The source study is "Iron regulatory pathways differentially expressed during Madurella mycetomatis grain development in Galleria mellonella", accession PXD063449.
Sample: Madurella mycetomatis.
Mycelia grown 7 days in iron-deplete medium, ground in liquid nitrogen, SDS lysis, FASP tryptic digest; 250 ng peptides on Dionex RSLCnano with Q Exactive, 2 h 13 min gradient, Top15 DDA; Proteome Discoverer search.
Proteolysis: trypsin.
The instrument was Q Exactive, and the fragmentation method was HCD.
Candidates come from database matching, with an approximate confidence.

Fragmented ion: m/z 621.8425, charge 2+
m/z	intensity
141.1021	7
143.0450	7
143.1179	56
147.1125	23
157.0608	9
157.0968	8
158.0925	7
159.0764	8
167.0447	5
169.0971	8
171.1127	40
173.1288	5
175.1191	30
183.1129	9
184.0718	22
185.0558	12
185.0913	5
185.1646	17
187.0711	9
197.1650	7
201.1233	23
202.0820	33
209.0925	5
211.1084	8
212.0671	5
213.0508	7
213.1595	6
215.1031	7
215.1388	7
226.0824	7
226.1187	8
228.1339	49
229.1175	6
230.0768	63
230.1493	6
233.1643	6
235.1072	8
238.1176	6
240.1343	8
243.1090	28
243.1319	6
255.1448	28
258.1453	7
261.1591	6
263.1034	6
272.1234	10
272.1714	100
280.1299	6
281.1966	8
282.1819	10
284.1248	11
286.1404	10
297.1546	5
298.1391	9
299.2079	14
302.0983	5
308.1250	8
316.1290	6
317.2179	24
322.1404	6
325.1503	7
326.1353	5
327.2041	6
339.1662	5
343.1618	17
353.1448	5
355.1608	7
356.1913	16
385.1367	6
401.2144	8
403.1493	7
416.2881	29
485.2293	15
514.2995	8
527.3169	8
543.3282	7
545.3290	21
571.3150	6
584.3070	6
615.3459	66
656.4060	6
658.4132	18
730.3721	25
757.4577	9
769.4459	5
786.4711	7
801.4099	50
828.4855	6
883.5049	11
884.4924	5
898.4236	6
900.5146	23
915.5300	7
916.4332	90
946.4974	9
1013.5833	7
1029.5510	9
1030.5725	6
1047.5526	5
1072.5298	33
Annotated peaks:
ion	m/z
b2	230.0768
a2	202.0820
y4	416.2881
y3	317.2179
y1	147.1125
y8	900.5146
y5	545.3290
y6	658.4132
b3	343.1618
internal INQ	356.1913
y3-H2O	299.2079
internal EVG	286.1404
y5-H2O	527.3169
y7	786.4711
b3-H2O	325.1503
b2-NH3	213.0508
b2-H2O	212.0671
b3-NH3	326.1353
y7-NH3	769.4459
Leading candidate: NDINQLEVGIK (prob. 90%)
Modified residues: none
Molecular formula: C53H91N15O19
Monoisotopic mass: 1241.6616 Da
Precursor mass error: +7.1 ppm
Share of listed intensity explained: 23%
Bonds covered: 8 of 10
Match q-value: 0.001
Protein: Pyruvate carboxylase (MMYC01_202948, A0A175WCZ7)
Position in protein: 693-703
Taxon: Madurella mycetomatis
Observed mass: 1241.670 Da
Peptide ends: one end was not made by the enzyme
Order not fixed by the main ion series: N1-D2, G9-I10